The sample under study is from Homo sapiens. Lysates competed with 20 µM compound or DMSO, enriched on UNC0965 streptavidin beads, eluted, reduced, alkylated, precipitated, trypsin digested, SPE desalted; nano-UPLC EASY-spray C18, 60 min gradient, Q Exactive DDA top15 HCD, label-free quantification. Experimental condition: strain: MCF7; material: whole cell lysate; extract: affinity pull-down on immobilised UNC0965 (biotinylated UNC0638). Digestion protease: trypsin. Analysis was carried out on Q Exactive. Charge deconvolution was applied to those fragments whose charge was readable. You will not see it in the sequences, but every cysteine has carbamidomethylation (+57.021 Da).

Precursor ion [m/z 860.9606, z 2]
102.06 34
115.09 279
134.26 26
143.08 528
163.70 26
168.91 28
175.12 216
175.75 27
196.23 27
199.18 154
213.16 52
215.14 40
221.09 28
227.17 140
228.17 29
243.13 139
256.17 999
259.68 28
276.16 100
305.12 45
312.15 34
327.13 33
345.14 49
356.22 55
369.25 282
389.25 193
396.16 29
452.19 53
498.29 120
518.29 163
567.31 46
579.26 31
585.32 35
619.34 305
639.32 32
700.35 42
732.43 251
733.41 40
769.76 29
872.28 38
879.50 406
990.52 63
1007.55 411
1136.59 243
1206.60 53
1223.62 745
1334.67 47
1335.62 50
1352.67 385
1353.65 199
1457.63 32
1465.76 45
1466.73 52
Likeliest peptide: [+43.0058]-VLLESEQFLTELTR
Match confidence: probable
Modified residues: carbamylation on the N-terminus; Error: +1.4 ppm; Species: Homo sapiens; Measured neutral mass: 1719.907 Da; Residues the ladder does not order: none
What each peak is: 102.06: E immonium, 115.09: a1, 143.08: b1, 175.12: y1, 199.18: internal-LL-CO, 215.14: internal-LT, 227.17: internal-LL, 228.17: a2, 243.13: internal-LE, 256.17: b2, 276.16: y2, 345.14: internal-SEQ, 356.22: internal-LLE, 369.25: b3, 389.25: y3, 498.29: b4, 518.29: y4, 567.31: b5-H2O, 585.32: b5, 619.34: y5, 732.43: y6, 879.50: y7, 990.52: y8-NH3, 1007.55: y8, 1136.59: y9, 1206.60: y10-NH3, 1223.62: y10, 1334.67: y11-H2O, 1335.62: y11-NH3, 1352.67: y11, 1465.76: y12